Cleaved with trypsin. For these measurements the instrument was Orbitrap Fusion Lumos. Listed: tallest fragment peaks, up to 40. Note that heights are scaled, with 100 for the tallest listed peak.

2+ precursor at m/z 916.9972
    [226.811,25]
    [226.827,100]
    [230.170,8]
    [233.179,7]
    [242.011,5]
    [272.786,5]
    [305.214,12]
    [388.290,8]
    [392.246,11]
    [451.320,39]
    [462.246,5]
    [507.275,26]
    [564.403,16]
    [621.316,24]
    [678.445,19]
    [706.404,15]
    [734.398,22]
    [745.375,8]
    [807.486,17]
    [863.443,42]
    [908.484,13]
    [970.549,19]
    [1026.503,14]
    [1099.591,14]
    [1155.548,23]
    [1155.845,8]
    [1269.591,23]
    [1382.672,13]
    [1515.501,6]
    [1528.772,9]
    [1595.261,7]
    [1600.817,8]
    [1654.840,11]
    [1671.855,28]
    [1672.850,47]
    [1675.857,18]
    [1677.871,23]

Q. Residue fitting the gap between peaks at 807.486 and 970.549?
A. Peak-to-peak difference 163.063; matches tyrosine (Y), residue mass 163.063.

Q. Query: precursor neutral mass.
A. The neutral mass is 1831.980 Da, from (m/z − 1.00728) × 2.

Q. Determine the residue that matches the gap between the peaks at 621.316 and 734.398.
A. The match is leucine or isoleucine (L/I): gap 113.082, residue mass 113.084.

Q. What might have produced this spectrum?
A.
1) [+304.2071]-SDNIEYENLK[+304.2071]	confident, 99%

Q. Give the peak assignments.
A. tag ion = 305.214, b1+ = 392.246, y1+ = 451.320, b2+ = 507.275, y2+ = 564.403, b3+ = 621.316, y3+ = 678.445, a4+ = 706.404, b4+ = 734.398, y4+ = 807.486, b5+ = 863.443, precursor-NH3++ = 908.484, y5+ = 970.549, b6+ = 1026.503, y6+ = 1099.591, b7+ = 1155.548, b8+ = 1269.591, b9+ = 1382.672

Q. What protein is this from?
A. Flagellar motor switch protein FliG (B9G79_02455, A0A1Z3N547), residues 6 to 15.

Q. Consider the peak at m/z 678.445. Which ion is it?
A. The ion observed at m/z 678.445 is y3+. It represents the last 3 residues (NLK), charge 1+.